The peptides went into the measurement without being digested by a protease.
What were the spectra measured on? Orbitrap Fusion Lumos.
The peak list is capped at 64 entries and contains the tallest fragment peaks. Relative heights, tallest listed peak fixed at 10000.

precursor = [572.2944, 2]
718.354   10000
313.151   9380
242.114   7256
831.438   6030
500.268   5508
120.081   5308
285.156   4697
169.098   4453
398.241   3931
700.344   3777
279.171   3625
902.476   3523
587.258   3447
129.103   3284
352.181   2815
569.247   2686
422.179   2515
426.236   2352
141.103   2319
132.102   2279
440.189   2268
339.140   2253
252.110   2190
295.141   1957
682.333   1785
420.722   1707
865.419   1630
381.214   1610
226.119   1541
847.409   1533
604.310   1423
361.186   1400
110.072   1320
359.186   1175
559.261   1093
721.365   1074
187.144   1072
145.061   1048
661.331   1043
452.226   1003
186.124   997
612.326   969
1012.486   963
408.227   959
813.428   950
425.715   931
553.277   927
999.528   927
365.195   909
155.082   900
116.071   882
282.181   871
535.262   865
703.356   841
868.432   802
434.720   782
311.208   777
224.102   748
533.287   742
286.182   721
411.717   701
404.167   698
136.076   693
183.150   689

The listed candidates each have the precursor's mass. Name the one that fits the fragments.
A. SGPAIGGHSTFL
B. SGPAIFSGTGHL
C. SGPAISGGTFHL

SGPAIGGHSTFL (A). Matched b and y ions by option: 15 for A, 11 for B and 11 for C.

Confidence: 99%
Fragment ions: Imm-H = 110.072 | Imm-F = 120.081 | y1 = 132.102 | internal PA-CO = 141.103 | b2 = 145.061 | internal GP = 155.082 | internal PA = 169.098 | b3-H2O = 224.102 | internal GPA = 226.119 | b3 = 242.114 | internal GGH = 252.110 | y2 = 279.171 | internal PAI = 282.181 | a4 = 285.156 | b4-H2O = 295.141 | b4 = 313.151 | internal GGHS = 339.140 | internal IGGH = 365.195 | a5 = 398.241 | b5-H2O = 408.227 | b5 = 426.236 | y10++ = 500.268 | internal PAIGGH = 533.287 | y5 = 604.310 | y6 = 661.331 | y7-H2O = 700.344 | y7 = 718.354 | y8-H2O = 813.428 | y8 = 831.438 | b10-H2O = 847.409 | b10 = 865.419 | y9 = 902.476 | y10 = 999.528 | b11 = 1012.486